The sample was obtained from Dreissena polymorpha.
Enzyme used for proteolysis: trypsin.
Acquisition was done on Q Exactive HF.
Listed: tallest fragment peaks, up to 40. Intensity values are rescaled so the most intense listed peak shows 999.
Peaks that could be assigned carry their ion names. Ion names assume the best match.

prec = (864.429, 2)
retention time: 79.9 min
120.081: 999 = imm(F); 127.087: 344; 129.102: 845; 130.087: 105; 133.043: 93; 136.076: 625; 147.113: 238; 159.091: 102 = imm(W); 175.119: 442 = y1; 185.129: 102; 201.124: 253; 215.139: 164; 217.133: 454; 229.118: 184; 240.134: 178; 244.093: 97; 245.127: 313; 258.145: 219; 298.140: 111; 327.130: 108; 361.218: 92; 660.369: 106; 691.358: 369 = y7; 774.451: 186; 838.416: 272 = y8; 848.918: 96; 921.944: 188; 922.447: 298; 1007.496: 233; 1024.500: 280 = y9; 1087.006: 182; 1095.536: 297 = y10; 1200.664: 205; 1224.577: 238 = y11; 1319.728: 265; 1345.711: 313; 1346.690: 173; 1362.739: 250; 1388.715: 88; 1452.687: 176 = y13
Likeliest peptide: KFDLEAWFPGSGAFR - 99%
PTMs: none; Monoisotopic mass: 1726.8467 Da; Intensity explained: 31%; Bond coverage: 7 of 14; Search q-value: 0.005; Species: Dreissena polymorpha; Observed mass: 1726.843 Da; Stretches of unproven order: K1-F2, D3-L4, P9-F14